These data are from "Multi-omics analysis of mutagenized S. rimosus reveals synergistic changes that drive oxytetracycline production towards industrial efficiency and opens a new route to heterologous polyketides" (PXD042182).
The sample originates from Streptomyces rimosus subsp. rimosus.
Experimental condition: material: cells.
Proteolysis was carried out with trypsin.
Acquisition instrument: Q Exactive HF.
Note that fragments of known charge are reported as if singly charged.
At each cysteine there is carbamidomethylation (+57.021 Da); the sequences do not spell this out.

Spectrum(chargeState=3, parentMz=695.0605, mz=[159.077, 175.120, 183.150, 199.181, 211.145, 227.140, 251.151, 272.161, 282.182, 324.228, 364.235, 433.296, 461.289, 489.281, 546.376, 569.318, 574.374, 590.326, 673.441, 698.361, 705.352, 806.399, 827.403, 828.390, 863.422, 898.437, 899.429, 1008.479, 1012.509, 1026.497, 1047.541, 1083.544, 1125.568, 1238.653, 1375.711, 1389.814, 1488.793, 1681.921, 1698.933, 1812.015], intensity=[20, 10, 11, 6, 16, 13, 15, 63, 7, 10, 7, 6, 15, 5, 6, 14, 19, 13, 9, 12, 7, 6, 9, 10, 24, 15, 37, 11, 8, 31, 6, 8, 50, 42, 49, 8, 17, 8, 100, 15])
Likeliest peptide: SALLPLLHLVQAEEGHVTR
Confidence in the match: high, 99%
Other possibilities: none
Mods: none; Backbone bonds with an ion: 13 of 18; Protein's organism: Streptomyces rimosus; Neutral mass: 2082.160 Da; Order taken from the database: S1-A2, P5-L6, G15-T18
Fragment ions:
159.077  b2
175.120  y1
183.150  int(LP-28)
211.145  int(LP)
251.151  int(LH)
272.161  b3
324.228  int(LLP)
364.235  int(LLH)
461.289  int(PLLH)
569.318  y5
574.374  int(PLLHL)
673.441  int(PLLHLV)
698.361  y6
827.403  y7
898.437  y8
1026.497  y9
1125.568  y10
1238.653  y11
1375.711  y12
1488.793  y13
1681.921  y15-17
1698.933  y15
1812.015  y16